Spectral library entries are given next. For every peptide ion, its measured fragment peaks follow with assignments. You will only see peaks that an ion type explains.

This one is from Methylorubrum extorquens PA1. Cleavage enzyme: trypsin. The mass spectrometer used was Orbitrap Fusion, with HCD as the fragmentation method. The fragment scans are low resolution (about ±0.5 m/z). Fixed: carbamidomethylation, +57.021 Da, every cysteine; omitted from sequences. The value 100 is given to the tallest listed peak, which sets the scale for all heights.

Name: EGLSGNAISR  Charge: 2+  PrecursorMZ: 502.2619
169.02 16 b2-H2O
175.11 8 y1
187.08 24 b2
245.13 4 y2-NH3
262.23 36 y2
282.11 15 b3-H2O
369.13 16 b4-H2O
375.22 33 y3
426.21 3 b5-H2O
446.26 35 y4
447.38 5 y4 isotope
541.20 4 b6-NH3
560.31 26 y5
561.32 9 y5 isotope
599.29 4 y6-H2O
600.34 6 y6-NH3
611.26 11 b7-H2O
617.39 65 y6
618.39 12 y6 isotope
686.41 5 y7-H2O
704.44 100 y7
705.39 20 y7 isotope
P(correct): 0.99

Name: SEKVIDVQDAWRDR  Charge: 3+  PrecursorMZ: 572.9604
175.15 13 y1
189.18 9 a2
217.12 8 b2
316.39 9 y7+++
352.17 18 y5++
426.22 8 b4-H2O
444.25 16 b4
473.88 6 y7++
500.97 38 y12+++
523.44 50 y8++
580.79 23 y9++
632.34 7 y4
637.54 100 y10++
672.42 8 b6
687.01 86 y11++
703.39 6 y5
751.14 62 y12++
P(correct): 0.99

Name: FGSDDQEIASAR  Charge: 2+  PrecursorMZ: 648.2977
175.24 23 y1
205.03 34 b2
246.10 40 y2
292.17 18 b3
333.12 37 y3
386.11 24 y4-H2O
404.21 100 y4
517.32 70 y5
518.34 20 y5 isotope
546.33 28 y10++
774.41 51 y7
889.60 34 y8
1148.58 29 y11
P(correct): 0.99

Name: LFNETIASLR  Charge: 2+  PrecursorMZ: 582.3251
120.12 54 F immonium
157.23 6 y1-H2O
175.15 10 y1
233.09 100 a2
261.10 34 b2
270.19 13 y2-H2O
375.29 22 y3 or b3
446.22 39 y4
447.07 7 y4 isotope
487.09 8 b4-NH3
504.23 7 b4
559.32 49 y5
560.47 12 y5 isotope
660.39 71 y6
661.31 10 y6 isotope
789.52 32 y7
790.53 10 y7 isotope
903.51 81 y8
904.53 26 y8 isotope
1050.53 14 y9
P(correct): 0.99

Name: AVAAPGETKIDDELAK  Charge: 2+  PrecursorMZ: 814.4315
129.16 6 y1-H2O
143.10 9 a2
147.15 4 y1
171.10 14 b2
218.18 4 y2
242.13 46 b3
285.20 14 a4
313.23 9 b4
331.14 4 y3
460.23 9 y4
575.33 6 y5
596.25 3 b7
658.53 100 y12++
690.32 4 y6
694.03 25 y13++
729.56 18 y14++
803.50 5 y7
805.62 5 p-H2O++
931.59 4 y8
1032.65 8 y9
1053.65 3 b11
1168.63 4 b12
1218.61 6 y11
1315.72 48 y12
1316.61 14 y12 isotope
1386.75 3 y13
1410.77 3 b14
1457.89 4 y14
P(correct): 0.99

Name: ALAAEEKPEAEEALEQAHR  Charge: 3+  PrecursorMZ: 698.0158
157.11 58 a2 or y1-H2O
175.12 24 y1
185.13 67 b2
256.10 31 b3 or y4++
383.22 42 y3
456.13 16 b5
477.39 19 y8++
622.32 15 y5-H2O
636.78 48 y17+++
640.36 46 y5
641.33 23 y5 isotope
690.74 33 y12++
692.24 34 p-H2O+++
753.51 19 y6
754.48 24 y13++
824.51 18 y7
874.56 22 y15-H2O++
954.71 100 y17++
1379.73 25 y12
P(correct): 0.99